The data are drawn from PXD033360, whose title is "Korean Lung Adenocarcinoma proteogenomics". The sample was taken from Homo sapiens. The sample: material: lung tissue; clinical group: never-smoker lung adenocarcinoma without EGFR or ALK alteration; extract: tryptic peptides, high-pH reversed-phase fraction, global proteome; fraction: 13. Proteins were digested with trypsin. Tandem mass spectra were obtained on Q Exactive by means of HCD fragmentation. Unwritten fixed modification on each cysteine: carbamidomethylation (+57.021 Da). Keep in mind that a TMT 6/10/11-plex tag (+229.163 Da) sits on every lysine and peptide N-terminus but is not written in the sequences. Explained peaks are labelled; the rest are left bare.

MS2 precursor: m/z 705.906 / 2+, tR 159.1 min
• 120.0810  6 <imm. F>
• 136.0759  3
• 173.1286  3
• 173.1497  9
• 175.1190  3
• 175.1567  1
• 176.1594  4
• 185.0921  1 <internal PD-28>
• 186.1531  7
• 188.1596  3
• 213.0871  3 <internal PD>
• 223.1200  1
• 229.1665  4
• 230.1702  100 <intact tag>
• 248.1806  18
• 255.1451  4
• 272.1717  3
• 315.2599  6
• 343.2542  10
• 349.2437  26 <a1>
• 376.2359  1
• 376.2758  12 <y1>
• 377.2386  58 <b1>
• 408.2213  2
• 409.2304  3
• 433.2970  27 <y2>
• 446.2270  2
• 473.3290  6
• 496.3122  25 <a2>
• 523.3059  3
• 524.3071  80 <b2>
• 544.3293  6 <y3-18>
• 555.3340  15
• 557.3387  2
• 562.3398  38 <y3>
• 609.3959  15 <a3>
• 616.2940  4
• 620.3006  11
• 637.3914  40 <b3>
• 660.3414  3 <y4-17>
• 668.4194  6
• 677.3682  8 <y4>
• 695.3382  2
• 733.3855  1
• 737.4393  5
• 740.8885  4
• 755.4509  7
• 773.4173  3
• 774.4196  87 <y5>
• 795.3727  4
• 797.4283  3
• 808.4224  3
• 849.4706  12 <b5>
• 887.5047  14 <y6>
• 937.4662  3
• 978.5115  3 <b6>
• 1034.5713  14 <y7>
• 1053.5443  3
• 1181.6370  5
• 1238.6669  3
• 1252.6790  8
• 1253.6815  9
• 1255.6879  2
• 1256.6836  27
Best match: FFLPDEGK
Conf.: 99%
Formula: C62[13C]8H105N11[15N]2O17
Monoisotopic mass: 1409.7960 Da
Explained intensity: 72%
Bonds covered: 7 of 7
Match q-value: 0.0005
Taxon: Homo sapiens